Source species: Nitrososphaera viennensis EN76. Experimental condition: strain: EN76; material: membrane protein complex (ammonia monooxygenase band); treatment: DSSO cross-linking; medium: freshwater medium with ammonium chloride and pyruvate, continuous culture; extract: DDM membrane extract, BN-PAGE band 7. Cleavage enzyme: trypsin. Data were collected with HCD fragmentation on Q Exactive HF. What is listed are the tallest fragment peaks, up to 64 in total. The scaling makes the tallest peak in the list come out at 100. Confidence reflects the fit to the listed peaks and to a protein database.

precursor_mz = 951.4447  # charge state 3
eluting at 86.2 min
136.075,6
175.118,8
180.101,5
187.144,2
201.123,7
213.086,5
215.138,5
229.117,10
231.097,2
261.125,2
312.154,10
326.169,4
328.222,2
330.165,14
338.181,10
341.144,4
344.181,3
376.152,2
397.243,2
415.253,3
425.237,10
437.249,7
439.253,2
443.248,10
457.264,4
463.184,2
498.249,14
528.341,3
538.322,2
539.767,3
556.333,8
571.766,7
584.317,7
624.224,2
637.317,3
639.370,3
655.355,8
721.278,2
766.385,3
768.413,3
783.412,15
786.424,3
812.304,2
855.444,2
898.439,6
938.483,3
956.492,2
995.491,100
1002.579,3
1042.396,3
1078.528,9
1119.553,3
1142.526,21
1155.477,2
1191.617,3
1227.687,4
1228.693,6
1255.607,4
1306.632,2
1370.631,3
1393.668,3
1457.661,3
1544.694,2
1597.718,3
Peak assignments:
Y immonium	136.075
y1	175.118
TL-28 internal	187.144
a2	201.123
PD internal	213.086
TL internal	215.138
b2	229.117
ET internal	231.097
IM[+15.9949] internal	261.125
b3-18	312.154
ETL-18 internal	326.169
TLI internal	328.222
b3	330.165
y2	338.181
PDQ internal	341.144
ETL internal	344.181
DIM[+15.9949] internal	376.152
a4	415.253
b4-18	425.237
y3	437.249
b4	443.248
ETLI internal	457.264
SDIM[+15.9949] internal	463.184
y8^2	498.249
a5	528.341
b5-18	538.322
y9-64^2	539.767
b5	556.333
y9^2	571.766
y4	584.317
b6-18	639.370
y5	655.355
y6-17	766.385
b7-18	768.413
y6	783.412
b7	786.424
b8-18	855.444
y7	898.439
b9-18	956.492
y8	995.491
y9-64	1078.528
b10-18	1119.553
y9	1142.526
y10-64	1191.617
y10	1255.607
y11-64	1306.632
y11	1370.631
y12-64	1393.668
y12	1457.661
y13	1544.694
b15	1597.718
Candidate peptides:
1. VETLITESTYGNSSDIM[+15.9949]PDQAFVYR [99%]
Mass error: -3.5 ppm | Explained intensity: 90% | Backbone bonds with an ion: 18 of 24 | Protein match: Transcription termination factor FttA (fttA, A0A060HNU8) | Location: 438-462 | Neutral mass: 2851.312 Da | Order not fixed by the main ion series: V1-E2, T6-E7, S8-N12